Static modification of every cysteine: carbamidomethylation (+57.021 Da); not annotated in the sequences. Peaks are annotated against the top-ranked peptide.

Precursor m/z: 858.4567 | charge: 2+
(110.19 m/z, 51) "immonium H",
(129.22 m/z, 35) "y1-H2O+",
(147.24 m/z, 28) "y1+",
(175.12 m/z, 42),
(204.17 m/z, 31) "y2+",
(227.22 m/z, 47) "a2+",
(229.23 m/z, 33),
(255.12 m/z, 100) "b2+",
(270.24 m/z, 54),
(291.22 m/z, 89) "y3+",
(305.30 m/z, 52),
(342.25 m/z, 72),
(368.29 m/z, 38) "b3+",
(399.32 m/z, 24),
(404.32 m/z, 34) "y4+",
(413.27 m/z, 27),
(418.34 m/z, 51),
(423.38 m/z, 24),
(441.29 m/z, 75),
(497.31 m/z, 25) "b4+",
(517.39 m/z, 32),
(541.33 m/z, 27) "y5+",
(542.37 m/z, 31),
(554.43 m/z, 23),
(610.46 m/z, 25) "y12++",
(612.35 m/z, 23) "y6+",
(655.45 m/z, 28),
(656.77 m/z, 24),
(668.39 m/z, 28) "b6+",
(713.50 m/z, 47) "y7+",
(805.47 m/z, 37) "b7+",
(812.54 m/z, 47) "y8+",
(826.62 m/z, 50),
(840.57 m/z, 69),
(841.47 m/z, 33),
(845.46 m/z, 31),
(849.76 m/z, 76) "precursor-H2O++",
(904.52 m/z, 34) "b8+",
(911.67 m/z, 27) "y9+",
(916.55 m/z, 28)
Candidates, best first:
1. [Delta:H(2)C(2)]-VELENGHVVTAHISGK - 0.90
Precursor error: -0.8 ppm
Matched intensity: 51%
Bond coverage: 13 of 15
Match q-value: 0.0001
Stretches of unproven order: V1-E2, N5-G6

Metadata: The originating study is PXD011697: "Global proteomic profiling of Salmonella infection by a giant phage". Recorded for this sample: organism: Salmonella enterica serovar Typhimurium; material: cells; medium: M9CA medium with glucose. The sample was digested using trypsin. Measurements were performed with Orbitrap Fusion Lumos as the instrument. Low-resolution MS/MS; allow 0.5 m/z on fragment masses.